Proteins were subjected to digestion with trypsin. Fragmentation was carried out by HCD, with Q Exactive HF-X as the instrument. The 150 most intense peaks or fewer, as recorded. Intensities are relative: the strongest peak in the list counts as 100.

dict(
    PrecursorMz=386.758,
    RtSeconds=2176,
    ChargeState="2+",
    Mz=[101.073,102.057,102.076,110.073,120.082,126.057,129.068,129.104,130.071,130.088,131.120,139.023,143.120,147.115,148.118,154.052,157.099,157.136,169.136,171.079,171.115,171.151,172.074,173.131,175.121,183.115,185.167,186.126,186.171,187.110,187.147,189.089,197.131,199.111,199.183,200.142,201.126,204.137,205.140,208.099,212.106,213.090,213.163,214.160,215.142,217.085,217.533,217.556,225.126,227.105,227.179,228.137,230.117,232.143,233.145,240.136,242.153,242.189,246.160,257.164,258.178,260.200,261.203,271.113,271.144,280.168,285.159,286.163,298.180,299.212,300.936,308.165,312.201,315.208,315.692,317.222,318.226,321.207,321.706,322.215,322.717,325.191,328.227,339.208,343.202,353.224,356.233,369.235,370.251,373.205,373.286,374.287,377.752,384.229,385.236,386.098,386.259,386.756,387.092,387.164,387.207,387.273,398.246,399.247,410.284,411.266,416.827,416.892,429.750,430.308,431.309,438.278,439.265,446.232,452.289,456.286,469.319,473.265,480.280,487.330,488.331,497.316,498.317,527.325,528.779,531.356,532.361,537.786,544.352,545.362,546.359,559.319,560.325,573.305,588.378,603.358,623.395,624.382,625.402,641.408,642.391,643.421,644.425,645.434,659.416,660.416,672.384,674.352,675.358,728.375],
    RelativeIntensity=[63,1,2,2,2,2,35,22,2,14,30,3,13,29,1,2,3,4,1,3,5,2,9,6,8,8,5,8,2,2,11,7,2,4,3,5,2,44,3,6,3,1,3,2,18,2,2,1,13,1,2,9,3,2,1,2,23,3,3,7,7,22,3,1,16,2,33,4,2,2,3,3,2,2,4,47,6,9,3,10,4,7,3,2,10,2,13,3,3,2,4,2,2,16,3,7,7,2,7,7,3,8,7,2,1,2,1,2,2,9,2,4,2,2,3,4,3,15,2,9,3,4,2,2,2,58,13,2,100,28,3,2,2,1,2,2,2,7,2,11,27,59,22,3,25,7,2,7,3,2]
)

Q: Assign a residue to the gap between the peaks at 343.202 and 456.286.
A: It works out to 113.084, which fits leucine or isoleucine (L/I) (residue mass 113.084).

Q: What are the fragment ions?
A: y1 +K 147.115; y2 +G 204.137; y3 +I 317.222; y4 +I 430.308; y5 +T 531.356; y6 +Q 659.416; b2 +IQ 242.153; b3 +T 343.202; b4 +I 456.286; y1-H2O 129.104; y1-NH3 130.088; y2-H2O 186.126; y2-NH3 187.110; y3-H2O 299.212; y6-H2O 641.408; y6-NH3 642.391; y6-H2O++ 321.207; b2-NH3 225.126; b3-H2O 325.191; b4-H2O 438.278; b4-NH3 439.265; a2 214.160; a3 315.208; precursor-H2O++ 377.752; precursor++ 386.756; int TII 328.227; Imm-Q 101.073; Imm-Q isotope 102.076; y1 isotope 148.118; y2 isotope 205.140; y3 isotope 318.226; y6-H2O++ isotope 321.706; y4 isotope 431.309; y5 isotope 532.361; y6 isotope 660.416

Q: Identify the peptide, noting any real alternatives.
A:
1. IQTIIGK - 90%

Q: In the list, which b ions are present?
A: b2, b3 and b4.